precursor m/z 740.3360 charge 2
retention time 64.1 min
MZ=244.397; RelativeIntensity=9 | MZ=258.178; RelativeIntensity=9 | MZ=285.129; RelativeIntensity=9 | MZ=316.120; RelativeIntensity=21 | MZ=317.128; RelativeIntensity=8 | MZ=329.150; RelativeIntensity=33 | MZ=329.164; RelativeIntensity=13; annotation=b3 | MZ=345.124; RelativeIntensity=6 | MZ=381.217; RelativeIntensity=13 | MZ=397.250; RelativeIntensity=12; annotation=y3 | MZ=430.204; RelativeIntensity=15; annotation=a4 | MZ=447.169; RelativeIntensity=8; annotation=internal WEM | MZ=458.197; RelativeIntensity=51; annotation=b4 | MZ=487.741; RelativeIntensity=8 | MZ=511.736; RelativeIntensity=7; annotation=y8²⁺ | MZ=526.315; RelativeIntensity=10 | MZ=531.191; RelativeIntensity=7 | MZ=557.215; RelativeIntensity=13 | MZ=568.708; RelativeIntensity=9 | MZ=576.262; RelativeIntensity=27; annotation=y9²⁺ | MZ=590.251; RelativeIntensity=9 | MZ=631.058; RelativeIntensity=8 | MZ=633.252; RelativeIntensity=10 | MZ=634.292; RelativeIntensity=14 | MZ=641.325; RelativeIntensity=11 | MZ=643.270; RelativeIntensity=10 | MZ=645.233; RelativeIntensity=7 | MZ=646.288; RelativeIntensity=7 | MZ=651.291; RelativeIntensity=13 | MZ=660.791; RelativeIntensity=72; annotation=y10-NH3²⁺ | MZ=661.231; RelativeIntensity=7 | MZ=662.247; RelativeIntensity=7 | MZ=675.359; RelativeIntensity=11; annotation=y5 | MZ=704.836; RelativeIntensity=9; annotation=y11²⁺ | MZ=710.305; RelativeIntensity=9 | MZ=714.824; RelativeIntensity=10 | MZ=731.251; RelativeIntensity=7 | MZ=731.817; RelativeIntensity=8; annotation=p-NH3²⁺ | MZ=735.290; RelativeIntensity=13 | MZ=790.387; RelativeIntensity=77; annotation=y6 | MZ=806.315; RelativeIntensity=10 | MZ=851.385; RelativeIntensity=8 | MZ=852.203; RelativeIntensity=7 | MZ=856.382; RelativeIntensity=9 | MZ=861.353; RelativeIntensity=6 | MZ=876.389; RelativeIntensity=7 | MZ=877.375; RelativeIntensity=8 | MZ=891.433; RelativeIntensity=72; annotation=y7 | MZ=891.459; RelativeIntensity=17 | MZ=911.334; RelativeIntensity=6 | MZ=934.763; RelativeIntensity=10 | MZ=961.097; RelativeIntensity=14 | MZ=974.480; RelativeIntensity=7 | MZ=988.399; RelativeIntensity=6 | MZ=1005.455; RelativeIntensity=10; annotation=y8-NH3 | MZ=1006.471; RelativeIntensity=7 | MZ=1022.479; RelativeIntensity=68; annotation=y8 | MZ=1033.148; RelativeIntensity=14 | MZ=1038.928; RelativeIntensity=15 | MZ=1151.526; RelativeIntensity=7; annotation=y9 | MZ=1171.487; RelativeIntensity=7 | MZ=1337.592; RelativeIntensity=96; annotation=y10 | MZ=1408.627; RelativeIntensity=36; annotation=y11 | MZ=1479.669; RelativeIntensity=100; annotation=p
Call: AAWEMTDMFHLK [almost certain]
Modified residues: none; Formula: C67H98N16O18S2; Error: -7.6 ppm; Intensity explained: 61%; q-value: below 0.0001; Measured neutral mass: 1478.657 Da; Order taken from the database: M8-F9, H10-K12

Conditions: enzyme=trypsin.